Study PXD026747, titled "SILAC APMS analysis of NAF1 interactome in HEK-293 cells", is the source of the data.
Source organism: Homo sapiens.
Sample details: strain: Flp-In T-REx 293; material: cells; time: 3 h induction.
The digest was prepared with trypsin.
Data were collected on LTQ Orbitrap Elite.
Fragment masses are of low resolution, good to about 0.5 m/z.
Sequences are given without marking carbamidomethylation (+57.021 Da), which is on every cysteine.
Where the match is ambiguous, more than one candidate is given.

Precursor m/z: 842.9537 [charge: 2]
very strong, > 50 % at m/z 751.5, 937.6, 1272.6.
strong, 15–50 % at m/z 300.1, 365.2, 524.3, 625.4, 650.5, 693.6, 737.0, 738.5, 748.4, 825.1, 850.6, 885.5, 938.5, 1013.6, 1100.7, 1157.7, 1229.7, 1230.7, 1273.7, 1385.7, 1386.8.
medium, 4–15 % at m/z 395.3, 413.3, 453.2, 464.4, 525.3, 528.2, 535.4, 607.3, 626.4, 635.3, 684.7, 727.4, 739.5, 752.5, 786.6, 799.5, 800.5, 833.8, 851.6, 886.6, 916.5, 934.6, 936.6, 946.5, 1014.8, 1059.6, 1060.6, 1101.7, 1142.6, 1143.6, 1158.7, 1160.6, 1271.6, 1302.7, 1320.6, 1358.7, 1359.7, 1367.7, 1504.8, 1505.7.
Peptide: LWLDGYSVTDAVALR(+6)
Confidence: 99%
Mods: a heavy SILAC label on R15 | Calculated mass: 1683.8928 Da | Bond coverage: 13 of 14 | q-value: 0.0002 | Source protein: Acidic fibroblast growth factor intracellular-binding protein (FIBP, O43427) | Organism: Homo sapiens | Precursor neutral mass: 1683.893 Da
Peak assignments: b2 = 300.1, y3 = 365.2, b3-H2O = 395.3, b3 = 413.3, y4 = 464.4, b4 = 528.2, y5 = 535.4, y6 = 650.5, y13²⁺ = 693.6, b6 = 748.4, y7 = 751.5, y7+i = 752.5, y14²⁺ = 786.6, y8 = 850.6, y8+i = 851.6, b8-H2O = 916.5, b8 = 934.6, y9 = 937.6, y9+i = 938.5, y10 = 1100.7, y10+i = 1101.7, y11 = 1157.7, y11+i = 1158.7, y12 = 1272.6, y12+i = 1273.7, b12-H2O = 1302.7, b12 = 1320.6, y13-H2O = 1367.7, y13 = 1385.7, y13+i = 1386.8, b14 = 1504.8, b14+i = 1505.7